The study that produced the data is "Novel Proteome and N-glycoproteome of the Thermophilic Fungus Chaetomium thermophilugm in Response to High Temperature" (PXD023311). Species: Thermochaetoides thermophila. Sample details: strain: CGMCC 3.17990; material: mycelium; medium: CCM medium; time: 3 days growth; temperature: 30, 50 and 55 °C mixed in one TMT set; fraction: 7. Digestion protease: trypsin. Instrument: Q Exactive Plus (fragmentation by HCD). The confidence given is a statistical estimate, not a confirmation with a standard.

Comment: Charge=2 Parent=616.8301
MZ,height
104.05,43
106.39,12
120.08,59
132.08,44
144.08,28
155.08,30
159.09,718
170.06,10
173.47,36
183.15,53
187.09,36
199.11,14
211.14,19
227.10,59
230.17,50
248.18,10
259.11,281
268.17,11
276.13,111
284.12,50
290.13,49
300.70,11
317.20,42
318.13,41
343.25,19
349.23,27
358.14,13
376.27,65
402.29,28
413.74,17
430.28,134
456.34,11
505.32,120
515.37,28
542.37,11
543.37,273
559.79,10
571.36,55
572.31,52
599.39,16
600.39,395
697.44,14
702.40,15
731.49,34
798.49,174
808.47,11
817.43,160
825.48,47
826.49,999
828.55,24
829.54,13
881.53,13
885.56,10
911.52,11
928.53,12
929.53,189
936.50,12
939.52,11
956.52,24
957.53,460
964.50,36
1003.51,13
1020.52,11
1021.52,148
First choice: (+229.16)-SLLGPEMWA
Probability correct: 99%
Elemental formula: C54[13C]4H90N11[15N]O15S
Calculated mass: 1231.6474 Da
Precursor error: -1.4 ppm
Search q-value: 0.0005
Taxon: Chaetomium thermophilum
Order not fixed by the main ion series: W8-A9
Interpreted peaks:
- 104.05: imm(M)
- 155.08: internal GP
- 159.09: imm(W)
- 199.11: internal PE-CO
- 227.10: internal PE
- 230.17: cleaved tag
- 268.17: internal LGP
- 276.13: y2
- 284.12: internal GPE
- 290.13: internal MW-CO
- 317.20: b1
- 318.13: internal MW
- 358.14: internal PEM
- 402.29: a2
- 430.28: b2
- 515.37: a3
- 543.37: b3
- 600.39: b4
- 697.44: b5
- 798.49: a6
- 808.47: b6-H2O
- 826.49: b6
- 929.53: a7
- 939.52: b7-H2O
- 957.53: b7